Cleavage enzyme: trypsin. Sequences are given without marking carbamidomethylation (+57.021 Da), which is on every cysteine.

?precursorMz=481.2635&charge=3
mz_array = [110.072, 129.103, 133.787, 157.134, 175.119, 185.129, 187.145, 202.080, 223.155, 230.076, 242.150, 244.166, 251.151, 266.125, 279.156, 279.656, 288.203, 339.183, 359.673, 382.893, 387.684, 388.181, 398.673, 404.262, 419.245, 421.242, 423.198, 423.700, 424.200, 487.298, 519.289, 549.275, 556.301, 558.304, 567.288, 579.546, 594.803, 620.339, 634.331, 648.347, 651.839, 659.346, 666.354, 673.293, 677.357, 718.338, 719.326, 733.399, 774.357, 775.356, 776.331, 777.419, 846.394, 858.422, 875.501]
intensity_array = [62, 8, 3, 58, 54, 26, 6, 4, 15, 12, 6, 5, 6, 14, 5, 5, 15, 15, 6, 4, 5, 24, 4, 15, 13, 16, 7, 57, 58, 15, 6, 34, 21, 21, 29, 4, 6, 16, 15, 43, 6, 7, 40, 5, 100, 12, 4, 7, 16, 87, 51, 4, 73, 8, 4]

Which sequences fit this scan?
HQTLSVVGTDTKR
Estimated probability: 99%

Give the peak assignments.
  110.072 imm. H
  175.119 y1
  266.125 b2
  339.183 y6²⁺
  404.262 y3
  519.289 y4
  549.275 b5-H2O
  567.288 b5
  620.339 y5
  634.331 b12²⁺
  648.347 b6-H2O
  659.346 y6-H2O
  666.354 b6
  677.357 y6
  875.501 y8

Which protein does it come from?
Beta sliding clamp (dnaN, O25242, Helicobacter pylori), residues 165 to 177.

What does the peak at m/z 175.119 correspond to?
m/z 175.119 = y1; the last residue (R), charge 1+.

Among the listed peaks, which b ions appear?
b2, b5, b6 and b12.